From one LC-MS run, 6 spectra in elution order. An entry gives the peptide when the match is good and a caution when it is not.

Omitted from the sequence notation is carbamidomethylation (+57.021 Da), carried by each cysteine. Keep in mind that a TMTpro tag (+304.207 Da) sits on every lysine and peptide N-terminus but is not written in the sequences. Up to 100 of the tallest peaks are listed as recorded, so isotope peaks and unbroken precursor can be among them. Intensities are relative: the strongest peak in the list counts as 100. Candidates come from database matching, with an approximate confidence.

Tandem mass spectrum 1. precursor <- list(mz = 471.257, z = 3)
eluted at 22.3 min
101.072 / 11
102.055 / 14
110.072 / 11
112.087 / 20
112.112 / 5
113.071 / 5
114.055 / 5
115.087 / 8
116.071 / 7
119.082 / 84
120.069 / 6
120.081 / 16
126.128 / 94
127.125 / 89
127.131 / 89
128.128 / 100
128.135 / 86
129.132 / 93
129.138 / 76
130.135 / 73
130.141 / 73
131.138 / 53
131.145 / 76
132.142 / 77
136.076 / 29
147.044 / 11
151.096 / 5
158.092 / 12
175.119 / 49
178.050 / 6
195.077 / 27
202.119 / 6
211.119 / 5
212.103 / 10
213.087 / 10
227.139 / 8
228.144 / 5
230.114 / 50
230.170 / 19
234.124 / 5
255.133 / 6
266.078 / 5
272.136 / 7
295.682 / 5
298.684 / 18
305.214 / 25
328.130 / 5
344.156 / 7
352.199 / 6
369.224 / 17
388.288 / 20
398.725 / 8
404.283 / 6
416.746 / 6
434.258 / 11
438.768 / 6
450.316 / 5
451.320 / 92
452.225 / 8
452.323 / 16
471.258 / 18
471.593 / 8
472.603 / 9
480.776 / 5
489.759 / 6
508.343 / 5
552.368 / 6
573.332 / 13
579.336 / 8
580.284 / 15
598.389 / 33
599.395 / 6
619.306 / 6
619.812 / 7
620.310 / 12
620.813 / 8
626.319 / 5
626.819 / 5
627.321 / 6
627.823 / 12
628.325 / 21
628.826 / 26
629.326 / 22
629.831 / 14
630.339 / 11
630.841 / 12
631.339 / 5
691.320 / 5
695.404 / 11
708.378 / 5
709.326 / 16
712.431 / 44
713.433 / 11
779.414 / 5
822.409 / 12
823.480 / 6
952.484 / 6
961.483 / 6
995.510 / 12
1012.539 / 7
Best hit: ERIEQYNR
Probability: 99%
Assignments:
175.119  y1
452.225  y3
580.284  y4
709.326  y5
822.409  y6
489.759  y7^2
434.258  b1
295.682  b2^2
416.746  b4^2
480.776  b5^2
158.092  y1-17
272.136  y2-17
691.320  y5-18
961.483  y7-17
573.332  b2-17
471.258  precursor^3
101.072  imm(Q)
102.055  imm(E)
112.087  imm(R-17)
136.076  imm(Y)
305.214  whole tag
126.128  tag reporter
127.125  tag reporter
127.131  tag reporter
128.128  tag reporter
128.135  tag reporter
129.132  tag reporter
129.138  tag reporter
130.135  tag reporter
130.141  tag reporter
131.138  tag reporter
131.145  tag reporter
132.142  tag reporter
471.593  precursor^3 iso1

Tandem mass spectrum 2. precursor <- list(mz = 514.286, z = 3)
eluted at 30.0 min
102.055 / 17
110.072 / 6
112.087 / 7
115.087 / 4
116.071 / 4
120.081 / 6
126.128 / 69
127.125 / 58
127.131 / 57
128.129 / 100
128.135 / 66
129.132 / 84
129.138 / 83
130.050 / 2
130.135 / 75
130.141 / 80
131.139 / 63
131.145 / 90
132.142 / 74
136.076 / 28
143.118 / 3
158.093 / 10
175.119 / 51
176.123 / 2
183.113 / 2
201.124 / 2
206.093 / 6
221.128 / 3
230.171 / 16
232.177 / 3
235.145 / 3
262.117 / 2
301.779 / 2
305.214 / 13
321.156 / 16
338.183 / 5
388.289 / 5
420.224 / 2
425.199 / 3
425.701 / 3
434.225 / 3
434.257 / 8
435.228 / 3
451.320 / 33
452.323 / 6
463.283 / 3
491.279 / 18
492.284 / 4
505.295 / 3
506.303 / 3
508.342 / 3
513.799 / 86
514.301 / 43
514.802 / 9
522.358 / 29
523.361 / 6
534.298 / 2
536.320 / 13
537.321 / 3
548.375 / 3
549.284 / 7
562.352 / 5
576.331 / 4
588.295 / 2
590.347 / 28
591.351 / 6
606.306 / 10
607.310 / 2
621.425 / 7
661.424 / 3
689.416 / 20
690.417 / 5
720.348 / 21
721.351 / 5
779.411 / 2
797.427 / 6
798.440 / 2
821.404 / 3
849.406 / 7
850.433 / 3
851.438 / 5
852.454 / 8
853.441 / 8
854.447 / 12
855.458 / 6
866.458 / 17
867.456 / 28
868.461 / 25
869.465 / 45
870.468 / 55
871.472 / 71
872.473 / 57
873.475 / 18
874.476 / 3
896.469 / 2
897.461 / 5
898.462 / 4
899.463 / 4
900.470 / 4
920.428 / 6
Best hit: EDGNEAVAK
Probability: 99%
Assignments:
451.320  y1
522.358  y2
621.425  y3
434.257  b1
549.284  b2
606.306  b3
720.348  b4
920.428  b6
588.295  b3-18
102.055  imm(E)
305.214  whole tag
126.128  tag reporter
127.125  tag reporter
127.131  tag reporter
128.129  tag reporter
128.135  tag reporter
129.132  tag reporter
129.138  tag reporter
130.135  tag reporter
130.141  tag reporter
131.139  tag reporter
131.145  tag reporter
132.142  tag reporter
452.323  y1 iso1
523.361  y2 iso1
607.310  b3 iso1
721.351  b4 iso1

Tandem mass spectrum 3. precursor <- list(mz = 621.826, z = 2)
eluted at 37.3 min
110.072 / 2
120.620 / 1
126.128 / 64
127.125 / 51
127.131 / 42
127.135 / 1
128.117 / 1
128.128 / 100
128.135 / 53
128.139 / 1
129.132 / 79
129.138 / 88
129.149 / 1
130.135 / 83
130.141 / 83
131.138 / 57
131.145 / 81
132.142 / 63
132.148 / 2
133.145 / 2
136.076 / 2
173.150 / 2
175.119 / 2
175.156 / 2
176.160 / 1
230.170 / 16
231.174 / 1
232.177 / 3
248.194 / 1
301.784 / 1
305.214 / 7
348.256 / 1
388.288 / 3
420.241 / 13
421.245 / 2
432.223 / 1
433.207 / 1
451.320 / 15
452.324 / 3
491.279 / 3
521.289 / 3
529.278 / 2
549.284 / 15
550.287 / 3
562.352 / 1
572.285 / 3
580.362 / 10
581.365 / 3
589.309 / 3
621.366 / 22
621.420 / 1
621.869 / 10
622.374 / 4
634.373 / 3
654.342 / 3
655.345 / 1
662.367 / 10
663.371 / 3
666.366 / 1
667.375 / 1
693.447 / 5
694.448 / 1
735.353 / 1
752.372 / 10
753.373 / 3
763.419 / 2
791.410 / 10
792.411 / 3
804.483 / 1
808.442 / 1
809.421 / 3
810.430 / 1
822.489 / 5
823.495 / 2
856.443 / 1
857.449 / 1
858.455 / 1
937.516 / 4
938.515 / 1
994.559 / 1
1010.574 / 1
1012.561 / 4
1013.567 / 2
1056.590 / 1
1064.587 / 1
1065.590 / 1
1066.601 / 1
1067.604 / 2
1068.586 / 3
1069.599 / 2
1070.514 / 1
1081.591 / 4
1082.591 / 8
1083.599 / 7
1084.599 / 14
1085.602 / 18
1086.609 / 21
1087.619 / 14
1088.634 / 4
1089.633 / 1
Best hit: ADYPPYGR
Probability: 90%
Assignments:
175.119  y1
589.309  y5
752.372  y6
491.279  b2
654.342  b3
572.285  y5-17
735.353  y6-17
348.256  a1
136.076  imm(Y)
305.214  whole tag
126.128  tag reporter
127.125  tag reporter
127.131  tag reporter
127.135  tag reporter
128.128  tag reporter
128.135  tag reporter
128.139  tag reporter
129.132  tag reporter
129.138  tag reporter
130.135  tag reporter
130.141  tag reporter
131.138  tag reporter
131.145  tag reporter
132.142  tag reporter
132.148  tag reporter
133.145  tag reporter
655.345  b3 iso1
753.373  y6 iso1

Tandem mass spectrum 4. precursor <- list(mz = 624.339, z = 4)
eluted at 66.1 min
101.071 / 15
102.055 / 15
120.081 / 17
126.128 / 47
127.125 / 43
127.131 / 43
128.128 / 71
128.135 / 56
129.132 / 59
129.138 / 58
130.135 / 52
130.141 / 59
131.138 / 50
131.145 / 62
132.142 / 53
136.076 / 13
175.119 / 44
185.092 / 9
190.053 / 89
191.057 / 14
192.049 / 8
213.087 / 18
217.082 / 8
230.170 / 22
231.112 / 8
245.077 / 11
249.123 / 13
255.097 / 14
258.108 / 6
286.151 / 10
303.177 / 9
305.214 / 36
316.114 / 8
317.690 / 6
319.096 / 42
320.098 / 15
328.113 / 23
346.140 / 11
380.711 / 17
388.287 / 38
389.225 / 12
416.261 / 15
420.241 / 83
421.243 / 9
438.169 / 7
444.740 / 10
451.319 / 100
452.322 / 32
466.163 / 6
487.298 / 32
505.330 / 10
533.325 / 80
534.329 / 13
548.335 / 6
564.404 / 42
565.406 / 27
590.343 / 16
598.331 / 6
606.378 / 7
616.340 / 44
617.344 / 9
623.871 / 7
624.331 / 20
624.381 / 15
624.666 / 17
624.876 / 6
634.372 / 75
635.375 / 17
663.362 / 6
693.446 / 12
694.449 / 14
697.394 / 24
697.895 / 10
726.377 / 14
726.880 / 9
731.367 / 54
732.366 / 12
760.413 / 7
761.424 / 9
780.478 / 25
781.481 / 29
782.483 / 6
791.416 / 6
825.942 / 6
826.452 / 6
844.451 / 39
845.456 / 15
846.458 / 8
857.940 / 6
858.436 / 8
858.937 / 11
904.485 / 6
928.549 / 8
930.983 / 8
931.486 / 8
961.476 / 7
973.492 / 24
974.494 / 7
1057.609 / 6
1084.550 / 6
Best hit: DITPDDKQELDEALQR
Probability: 99%
Assignments:
175.119  y1
303.177  y2
416.261  y3
487.298  y4
616.340  y5
731.367  y6
844.451  y7
973.492  y8
930.983  y13^2
420.241  b1
533.325  b2
634.372  b3
961.476  b6
697.394  b7^2
761.424  b8^2
825.942  b9^2
286.151  y2-17
598.331  y5-18
505.330  a2
606.378  a3
316.114  internal DEA
328.113  internal PDD
663.362  internal DDK
760.413  internal PDDK
791.416  internal DDKQ
101.071  imm(Q)
102.055  imm(E)
305.214  whole tag
126.128  tag reporter
127.125  tag reporter
127.131  tag reporter
128.128  tag reporter
128.135  tag reporter
129.132  tag reporter
129.138  tag reporter
130.135  tag reporter
130.141  tag reporter
131.138  tag reporter
131.145  tag reporter
132.142  tag reporter
421.243  b1 iso1
534.329  b2 iso1
617.344  y5 iso1
635.375  b3 iso1
697.895  b7^2 iso1
732.366  y6 iso1
845.456  y7 iso1
846.458  y7 iso2
931.486  y13^2 iso1
974.494  y8 iso1

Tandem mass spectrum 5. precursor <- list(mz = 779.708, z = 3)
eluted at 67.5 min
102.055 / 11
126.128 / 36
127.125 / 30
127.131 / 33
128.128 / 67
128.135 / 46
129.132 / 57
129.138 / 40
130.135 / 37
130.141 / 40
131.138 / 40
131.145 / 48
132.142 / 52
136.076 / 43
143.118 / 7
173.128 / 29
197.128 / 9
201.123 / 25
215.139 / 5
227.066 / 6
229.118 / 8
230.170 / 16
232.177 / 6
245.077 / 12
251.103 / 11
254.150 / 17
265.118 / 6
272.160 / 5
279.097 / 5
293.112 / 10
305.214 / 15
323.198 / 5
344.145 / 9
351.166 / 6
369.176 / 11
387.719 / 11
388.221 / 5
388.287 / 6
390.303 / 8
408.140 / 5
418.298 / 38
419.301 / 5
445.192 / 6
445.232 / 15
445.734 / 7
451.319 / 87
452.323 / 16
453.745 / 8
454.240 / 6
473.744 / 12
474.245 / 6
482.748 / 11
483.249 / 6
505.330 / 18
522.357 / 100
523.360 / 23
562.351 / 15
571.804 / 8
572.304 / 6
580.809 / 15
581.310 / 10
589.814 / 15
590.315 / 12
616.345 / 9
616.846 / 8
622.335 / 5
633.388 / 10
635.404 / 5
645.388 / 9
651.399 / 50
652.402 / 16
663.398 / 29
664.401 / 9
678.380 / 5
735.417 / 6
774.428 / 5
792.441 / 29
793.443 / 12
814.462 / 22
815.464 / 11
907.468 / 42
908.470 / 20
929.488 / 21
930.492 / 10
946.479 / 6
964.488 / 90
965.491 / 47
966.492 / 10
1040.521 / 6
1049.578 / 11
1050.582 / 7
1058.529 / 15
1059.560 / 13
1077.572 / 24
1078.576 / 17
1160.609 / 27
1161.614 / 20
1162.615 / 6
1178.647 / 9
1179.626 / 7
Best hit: DTTLNGAVEQM(+15.99)YTEMASR
Probability: 75%
Runners-up: DTTLGNAVEQM(+15.99)YTEMASR (confidence 15%)
These differ by one swap of neighbours.
Assignments (first sequence):
622.335  b3
735.417  b4
1059.560  b8-17
102.055  imm(E)
136.076  imm(Y)
305.214  whole tag
126.128  tag reporter
127.125  tag reporter
127.131  tag reporter
128.128  tag reporter
128.135  tag reporter
129.132  tag reporter
129.138  tag reporter
130.135  tag reporter
130.141  tag reporter
131.138  tag reporter
131.145  tag reporter
132.142  tag reporter
Likely interfering peptide: LSGTEDGLTVEDYEAK (3+, m/z 779.08): y1 451.319, b2 505.330, y2 522.357, b3 562.351, y3 651.399, b4 663.398, b5 792.441, y4 814.462, b6 907.468, y5 929.488, b7 964.488, y6 1058.529, b8 1077.572

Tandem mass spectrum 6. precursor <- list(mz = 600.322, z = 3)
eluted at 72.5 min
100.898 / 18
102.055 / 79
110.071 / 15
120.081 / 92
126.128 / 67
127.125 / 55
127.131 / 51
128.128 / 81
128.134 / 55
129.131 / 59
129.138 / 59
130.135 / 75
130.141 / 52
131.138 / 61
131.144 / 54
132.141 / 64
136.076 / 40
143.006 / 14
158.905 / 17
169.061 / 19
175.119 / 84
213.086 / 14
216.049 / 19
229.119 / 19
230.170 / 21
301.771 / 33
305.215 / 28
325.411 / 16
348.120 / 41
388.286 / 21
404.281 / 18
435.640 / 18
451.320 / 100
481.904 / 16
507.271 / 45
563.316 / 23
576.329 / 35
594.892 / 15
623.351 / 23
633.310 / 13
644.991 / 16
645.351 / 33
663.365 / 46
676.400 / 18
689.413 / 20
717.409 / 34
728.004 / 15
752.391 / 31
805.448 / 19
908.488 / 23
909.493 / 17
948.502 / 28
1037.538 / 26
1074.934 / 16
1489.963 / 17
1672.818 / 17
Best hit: GVDSVEGVEATLYR
Probability: 98%
Assignments:
175.119  y1
623.351  y5
752.391  y6
908.488  y8
1037.538  y9
576.329  b3
663.365  b4
948.502  b7
645.351  b4-18
102.055  imm(E)
136.076  imm(Y)
305.215  whole tag
126.128  tag reporter
127.125  tag reporter
127.131  tag reporter
128.128  tag reporter
128.134  tag reporter
129.131  tag reporter
129.138  tag reporter
130.135  tag reporter
130.141  tag reporter
131.138  tag reporter
131.144  tag reporter
132.141  tag reporter
909.493  y8 iso1

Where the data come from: The biological material was derived from Arabidopsis thaliana. Conditions of this sample: material: seedlings; medium: MS solid medium. Cleavage enzyme: trypsin. Instrument: Q Exactive HF (fragmentation by HCD).